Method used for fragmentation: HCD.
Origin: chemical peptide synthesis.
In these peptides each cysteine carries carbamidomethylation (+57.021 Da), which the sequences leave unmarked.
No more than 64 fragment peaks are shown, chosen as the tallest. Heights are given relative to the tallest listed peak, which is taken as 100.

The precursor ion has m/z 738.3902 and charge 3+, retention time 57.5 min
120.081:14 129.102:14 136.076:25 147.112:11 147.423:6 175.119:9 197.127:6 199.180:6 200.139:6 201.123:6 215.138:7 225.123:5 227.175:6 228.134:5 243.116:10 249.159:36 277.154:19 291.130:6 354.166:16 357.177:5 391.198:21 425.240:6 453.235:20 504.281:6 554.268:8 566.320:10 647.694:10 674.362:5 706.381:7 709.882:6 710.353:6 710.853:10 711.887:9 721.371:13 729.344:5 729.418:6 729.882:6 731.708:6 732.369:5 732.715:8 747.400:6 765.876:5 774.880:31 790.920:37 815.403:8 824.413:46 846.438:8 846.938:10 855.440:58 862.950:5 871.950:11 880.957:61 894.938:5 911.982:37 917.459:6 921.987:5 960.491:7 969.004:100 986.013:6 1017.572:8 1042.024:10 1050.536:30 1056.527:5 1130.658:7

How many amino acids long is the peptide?
The peptide has 18 residues.

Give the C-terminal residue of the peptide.
Lysine [K].

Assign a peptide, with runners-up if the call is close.
IYNLESAYELPERIFLDK (very strong)

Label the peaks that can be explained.
120.081 immonium F
129.102 y1-18
136.076 immonium Y
147.112 y1
200.139 int NL-28
228.134 int NL
249.159 a2
277.154 b2
357.177 int NLE
391.198 b3
504.281 b4
711.887 y11^2
732.715 p-17^3
747.400 y12^2
790.920 y13^2
846.438 b14^2
846.938 b14^2 M+1
855.440 y14^2
911.982 y15^2
960.491 y16-17^2
969.004 y16^2
1017.572 y8
1042.024 y17-17^2
1050.536 y17^2
1130.658 y9

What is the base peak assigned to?
mz=969.004; ion=y16^2; description=the last 16 residues (NLESAYELPERIFLDK), charge 2+

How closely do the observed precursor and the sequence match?
The error is +3.2 ppm relative to the theoretical m/z of 738.3878.

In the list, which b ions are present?
b2, b3, b4 and b14.

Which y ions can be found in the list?
y1, y8, y9, y11, y12, y13, y14, y15, y16 and y17.